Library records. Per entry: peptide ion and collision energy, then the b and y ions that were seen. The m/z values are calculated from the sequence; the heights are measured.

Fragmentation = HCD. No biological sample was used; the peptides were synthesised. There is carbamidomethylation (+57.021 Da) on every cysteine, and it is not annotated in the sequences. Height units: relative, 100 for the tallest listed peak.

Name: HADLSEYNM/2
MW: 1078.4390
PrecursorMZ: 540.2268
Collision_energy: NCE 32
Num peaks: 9
150.058 33 y1
209.103 23 b2
264.101 20 y2
324.130 19 b3
437.214 32 b4
524.246 23 b5
653.289 100 b6
816.352 28 b7
930.395 14 b8

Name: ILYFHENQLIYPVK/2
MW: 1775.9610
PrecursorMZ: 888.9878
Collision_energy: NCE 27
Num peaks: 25
147.113 19 y1
227.175 27 b2
343.234 100 y3
390.239 23 b3
506.297 58 y4
523.259 4 b8^2
579.801 8 b9^2
619.381 8 y5
620.838 35 y10^2
674.366 12 b5
694.372 27 y11^2
732.465 4 y6
775.904 42 y12^2
803.409 12 b6
832.446 12 y13^2
917.452 4 b7
974.567 15 y8
1045.510 19 b8
1103.609 23 y9
1158.594 19 b9
1240.668 27 y10
1271.678 31 b10
1387.737 12 y11
1434.742 27 b11
1550.800 8 y12

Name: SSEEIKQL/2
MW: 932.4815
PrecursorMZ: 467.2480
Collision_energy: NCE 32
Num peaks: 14
132.102 38 y1
175.071 82 b2
260.160 39 y2
304.114 14 b3
388.255 100 y3
401.701 1 b7^2
433.157 45 b4
501.340 40 y4
546.241 13 b5
630.382 30 y5
674.336 3 b6
759.425 26 y6
802.394 16 b7
846.457 6 y7

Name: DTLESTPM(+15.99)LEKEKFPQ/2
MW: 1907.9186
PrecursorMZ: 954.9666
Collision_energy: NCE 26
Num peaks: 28
147.076 6 y1
217.082 6 b2
244.129 100 y2
330.166 6 b3
391.198 17 y3
459.209 11 b4
519.293 4 y4
546.241 3 b5
631.826 18 y10^2
647.288 3 b6
648.335 3 y5
682.350 6 y11^2
725.866 8 y12^2
759.871 2 b13^2
776.430 6 y6
790.387 5 y13^2
833.406 17 b14^2
846.929 5 y14^2
881.932 6 b15^2
897.453 5 y15^2
905.473 4 y7
1018.557 2 y8
1133.503 2 b10
1262.645 16 y10
1363.693 2 y11
1390.641 2 b12
1450.725 2 y12
1518.736 2 b13

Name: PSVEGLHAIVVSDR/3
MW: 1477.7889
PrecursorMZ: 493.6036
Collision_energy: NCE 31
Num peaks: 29
175.119 40 y1
185.092 24 b2
284.160 4 b3
290.146 2 y2
360.687 76 b7^2
377.178 18 y3
396.206 56 b8^2
413.203 5 b4
448.751 45 y8^2
452.748 10 b9^2
470.225 3 b5
476.246 39 y4
502.282 7 b10^2
505.293 4 y9^2
533.804 24 y10^2
575.315 69 y5
583.309 12 b6
595.332 6 b12^2
598.325 29 y11^2
647.859 39 y12^2
688.399 60 y6
691.375 100 y13^2
720.367 6 b7
759.436 59 y7
791.405 5 b8
896.495 21 y8
904.489 2 b9
1066.600 5 y10
1195.643 3 y11

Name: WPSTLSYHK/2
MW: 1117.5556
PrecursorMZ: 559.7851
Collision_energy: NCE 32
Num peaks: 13
147.113 17 y1
284.139 7 b2
284.172 33 y2
324.179 2 y5^2
371.171 5 b3
447.235 15 y3
466.745 64 y8^2
486.732 2 b8^2
534.267 32 y4
647.351 19 y5
748.399 37 y6
835.431 62 y7
932.484 100 y8

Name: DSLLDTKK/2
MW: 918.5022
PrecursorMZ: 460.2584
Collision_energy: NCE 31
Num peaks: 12
147.113 4 y1
203.066 49 b2
275.208 3 y2
302.687 5 y5^2
316.150 5 b3
359.229 29 y6^2
376.255 3 y3
402.745 30 y7^2
491.282 8 y4
604.366 100 y5
717.451 38 y6
804.483 3 y7

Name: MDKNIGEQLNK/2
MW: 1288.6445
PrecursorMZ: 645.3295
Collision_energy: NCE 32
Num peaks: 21
147.113 33 y1
247.075 11 b2
261.156 46 y2
374.240 20 y3
375.170 13 b3
458.713 3 b8^2
489.213 43 b4
502.298 16 y4
522.296 52 y9^2
579.809 25 y10^2
602.297 31 b5
631.341 10 y5
659.318 3 b6
688.362 100 y6
788.361 8 b7
801.446 49 y7
915.489 69 y8
1029.503 8 b9
1043.584 13 y9
1143.546 5 b10
1158.611 13 y10